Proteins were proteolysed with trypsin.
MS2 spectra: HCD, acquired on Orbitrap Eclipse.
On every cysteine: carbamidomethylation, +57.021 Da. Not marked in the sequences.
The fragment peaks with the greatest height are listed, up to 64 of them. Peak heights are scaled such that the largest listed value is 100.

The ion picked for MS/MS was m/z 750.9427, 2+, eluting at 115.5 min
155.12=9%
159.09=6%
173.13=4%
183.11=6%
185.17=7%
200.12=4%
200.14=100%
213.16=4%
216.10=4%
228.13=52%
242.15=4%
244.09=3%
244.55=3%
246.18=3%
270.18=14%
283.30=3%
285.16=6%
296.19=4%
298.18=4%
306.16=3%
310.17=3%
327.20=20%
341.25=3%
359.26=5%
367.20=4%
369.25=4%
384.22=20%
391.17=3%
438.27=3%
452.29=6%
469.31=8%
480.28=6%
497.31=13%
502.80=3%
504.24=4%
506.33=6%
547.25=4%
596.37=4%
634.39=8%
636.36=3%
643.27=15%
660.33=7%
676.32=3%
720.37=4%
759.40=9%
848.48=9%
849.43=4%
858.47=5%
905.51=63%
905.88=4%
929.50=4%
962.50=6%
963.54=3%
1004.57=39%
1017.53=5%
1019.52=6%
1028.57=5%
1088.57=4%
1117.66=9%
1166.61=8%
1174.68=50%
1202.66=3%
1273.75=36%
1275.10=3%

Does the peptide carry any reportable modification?
No.

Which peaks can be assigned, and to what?
- 246.18: y2 +VK
- 359.26: y3 +L
- 506.33: y4 +F
- 634.39: y5 +Q
- 848.48: y7 +VD
- 905.51: y8 +G
- 1004.57: y9 +V
- 502.80: y9^2+
- 1117.66: y10 +L
- 1174.68: y11 +G
- 1273.75: y12 +V
- 228.13: b2 +NI
- 327.20: b3 +V
- 384.22: b4 +G
- 497.31: b5 +L
- 596.37: b6 +V
- 341.25: y3-H2O
- 310.17: b3-NH3
- 367.20: b4-NH3
- 480.28: b5-NH3
- 636.36: b7-NH3
- 200.14: a2
- 469.31: a5
- 185.17: internal-IV-CO
- 213.16: internal-IV
- 216.10: internal-DQ-CO
- 244.09: internal-DQ
- 270.18: internal-IVG
- 369.25: internal-VGLV
- 504.24: internal-DQFL

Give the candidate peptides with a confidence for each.
NIVGLVGVDQFLVK
Assignment confidence: 99%

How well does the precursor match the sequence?
The mass error is -0.2 ppm, as the calculated m/z is 750.9429.